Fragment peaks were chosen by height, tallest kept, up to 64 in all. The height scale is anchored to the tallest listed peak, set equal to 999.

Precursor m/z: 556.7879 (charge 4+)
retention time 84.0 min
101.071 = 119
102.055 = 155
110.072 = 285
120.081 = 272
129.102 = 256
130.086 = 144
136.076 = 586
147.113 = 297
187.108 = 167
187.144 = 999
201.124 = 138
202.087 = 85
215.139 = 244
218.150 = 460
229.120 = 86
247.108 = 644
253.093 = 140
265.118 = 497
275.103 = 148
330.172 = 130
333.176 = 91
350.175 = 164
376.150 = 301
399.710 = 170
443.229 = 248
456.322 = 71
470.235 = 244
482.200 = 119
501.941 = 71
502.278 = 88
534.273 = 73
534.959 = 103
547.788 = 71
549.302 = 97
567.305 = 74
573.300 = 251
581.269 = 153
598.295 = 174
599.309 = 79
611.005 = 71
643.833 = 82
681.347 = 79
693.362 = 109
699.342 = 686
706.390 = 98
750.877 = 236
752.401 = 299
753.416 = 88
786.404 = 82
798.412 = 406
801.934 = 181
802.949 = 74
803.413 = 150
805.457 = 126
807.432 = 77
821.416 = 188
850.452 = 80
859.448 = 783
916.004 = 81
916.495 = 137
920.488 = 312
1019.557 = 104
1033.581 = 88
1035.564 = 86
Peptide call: EYTLDVYRLSSVVTQHDAK, secure
Mass error: +2.4 ppm | Intensity explained: 68% | Bonds covered: 10 of 18 | Species: Mus musculus
Peaks accounted for:
- y1, 147.11
- y2, 218.15
- y3, 333.18
- y4, 470.24
- y5, 598.30
- y6, 699.34
- y6^2, 350.18
- y7, 798.41
- y7^2, 399.71
- y13^2, 752.40
- y13^3, 501.94
- y14^2, 801.93
- y14^3, 534.96
- y15^2, 859.45
- y15^3, 573.30
- y1-18, 129.10
- y1-17, 130.09
- y2-17, 201.12
- y5-17, 581.27
- b2-18, 275.10
- b3-18, 376.15
- a1, 102.06
- a2, 265.12
- int. SV, 187.11
- int. TL-28, 187.14
- int. TL, 215.14
- int. LD, 229.12
- int. HD, 253.09
- int. TQHD, 482.20
- Q immonium, 101.07
- H immonium, 110.07
- Y immonium, 136.08
- y13^3+i, 502.28

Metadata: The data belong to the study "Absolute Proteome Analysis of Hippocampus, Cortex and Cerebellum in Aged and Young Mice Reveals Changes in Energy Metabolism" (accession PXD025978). Sample species: Mus musculus. Sample details: strain: C57BL/10J; extract: SDS lysate, MED FASP LysC and trypsin digest. The enzyme used for digestion was trypsin. Acquisition details: instrument Q Exactive HF, fragmentation HCD.